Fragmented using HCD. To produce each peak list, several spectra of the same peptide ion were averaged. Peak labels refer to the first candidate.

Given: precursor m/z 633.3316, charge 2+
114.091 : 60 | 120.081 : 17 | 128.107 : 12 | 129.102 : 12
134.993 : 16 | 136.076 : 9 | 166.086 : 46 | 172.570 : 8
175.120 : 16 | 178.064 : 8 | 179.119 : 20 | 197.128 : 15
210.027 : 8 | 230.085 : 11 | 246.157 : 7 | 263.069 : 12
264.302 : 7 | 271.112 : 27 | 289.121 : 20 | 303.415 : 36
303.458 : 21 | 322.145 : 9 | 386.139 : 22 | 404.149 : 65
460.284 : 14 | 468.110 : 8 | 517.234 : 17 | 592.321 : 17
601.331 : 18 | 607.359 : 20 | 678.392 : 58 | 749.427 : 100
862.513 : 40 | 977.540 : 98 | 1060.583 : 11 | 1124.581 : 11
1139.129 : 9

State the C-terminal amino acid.
Arginine, i.e. R.

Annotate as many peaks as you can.
114.091 a1, 120.081 imm(F), 175.120 y1, 246.157 y2, 263.069 int M[+15.9949]D, 271.112 b2-H2O, 289.121 b2, 386.139 b3-H2O, 404.149 b3, 460.284 y4, 517.234 b4, 601.331 precursor-CH4SO^2, 607.359 y5, 678.392 y6, 749.427 y7, 862.513 y8, 977.540 y9, 1060.583 y10-CH4SO, 1124.581 y10

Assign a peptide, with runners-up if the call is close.
[+42.0106]-VM[+15.9949]DLAAFTLAR (99%)

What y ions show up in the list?
y1, y2, y4, y5, y6, y7, y8, y9 and y10.

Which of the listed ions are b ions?
b2, b3 and b4.

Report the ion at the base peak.
m/z 749.427: y7, the last 7 residues (AAFTLAR), charge 1+.